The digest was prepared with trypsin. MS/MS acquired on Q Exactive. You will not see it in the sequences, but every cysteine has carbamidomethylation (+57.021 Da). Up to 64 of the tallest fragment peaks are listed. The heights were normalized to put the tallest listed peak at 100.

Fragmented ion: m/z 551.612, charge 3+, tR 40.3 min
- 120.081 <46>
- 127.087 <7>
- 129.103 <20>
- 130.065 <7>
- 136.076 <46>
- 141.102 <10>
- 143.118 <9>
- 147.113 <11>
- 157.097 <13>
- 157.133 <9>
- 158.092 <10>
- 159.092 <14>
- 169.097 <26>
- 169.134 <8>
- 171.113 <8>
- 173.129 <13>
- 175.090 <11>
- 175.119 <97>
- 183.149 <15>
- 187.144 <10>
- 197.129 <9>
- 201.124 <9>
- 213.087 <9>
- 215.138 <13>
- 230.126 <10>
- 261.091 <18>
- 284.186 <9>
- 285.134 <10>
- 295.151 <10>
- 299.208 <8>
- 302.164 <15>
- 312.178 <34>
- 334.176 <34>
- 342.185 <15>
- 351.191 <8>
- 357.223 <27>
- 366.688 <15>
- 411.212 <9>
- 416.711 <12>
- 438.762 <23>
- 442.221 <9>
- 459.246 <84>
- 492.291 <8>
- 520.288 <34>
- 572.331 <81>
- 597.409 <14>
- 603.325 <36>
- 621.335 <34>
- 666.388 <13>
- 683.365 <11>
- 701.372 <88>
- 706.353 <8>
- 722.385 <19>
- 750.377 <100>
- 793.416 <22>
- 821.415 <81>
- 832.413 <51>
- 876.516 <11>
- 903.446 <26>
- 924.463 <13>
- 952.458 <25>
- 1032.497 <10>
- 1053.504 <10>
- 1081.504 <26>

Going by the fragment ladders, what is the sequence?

With m/z 551.612 and charge 3+, the precursor has a neutral mass of 1651.814 Da.

The y series goes from the C-terminus, and its starting value is water plus a proton (19.018):
y1 175.119: +156.101 = R
y2 312.178: +137.059 = H
y3 459.246: +147.068 = F
y4 572.331: +113.085 = L/I
y5 701.372: +129.041 = E
y6 832.413: +131.041 = M
y7 903.446: +71.033 = A
y8 1032.497: +129.051 = E
What is left from the last y ion to MH+: 620.32 = unidentified residues

b ladder, read from the N-terminal end, beginning with a proton (1.007):
b? 357.223: +356.216 = unidentified residues
b? 520.288: +163.065 = Y
b? 621.335: +101.047 = T
b? 750.377: +129.042 = E
b? 821.415: +71.038 = A
b? 952.458: +131.043 = M
b? 1081.504: +129.046 = E

That gives [356.216 Da]YTEAMELFHR; these steps do not settle the rest. Read L as L or I.

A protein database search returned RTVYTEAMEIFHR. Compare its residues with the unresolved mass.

356.216: RTV, 356.217 by calculation
Total: 1651.814 Da calculated, 1651.814 Da from the precursor.

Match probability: 0.99
Identified fragments: [(120.081, "imm. F"), (136.076, "imm. Y"), (158.092, "y1-NH3"), (173.129, "TV-CO internal"), (175.119, "y1"), (201.124, "TV internal"), (230.126, "y3^2"), (261.091, "ME internal"), (285.134, "FH internal"), (295.151, "y2-NH3"), (302.164, "b5-H2O^2"), (312.178, "y2"), (342.185, "y5-H2O^2"), (351.191, "y5^2"), (357.223, "b3"), (366.688, "b6-H2O^2"), (411.212, "b7^2"), (416.711, "y6^2"), (442.221, "y3-NH3"), (459.246, "y3"), (492.291, "a4"), (520.288, "b4"), (572.331, "y4"), (603.325, "b5-H2O"), (621.335, "b5"), (683.365, "y5-H2O"), (701.372, "y5"), (722.385, "a6"), (750.377, "b6"), (793.416, "a7"), (821.415, "b7"), (832.413, "y6"), (903.446, "y7"), (924.463, "a8"), (952.458, "b8"), (1032.497, "y8"), (1053.504, "a9"), (1081.504, "b9")]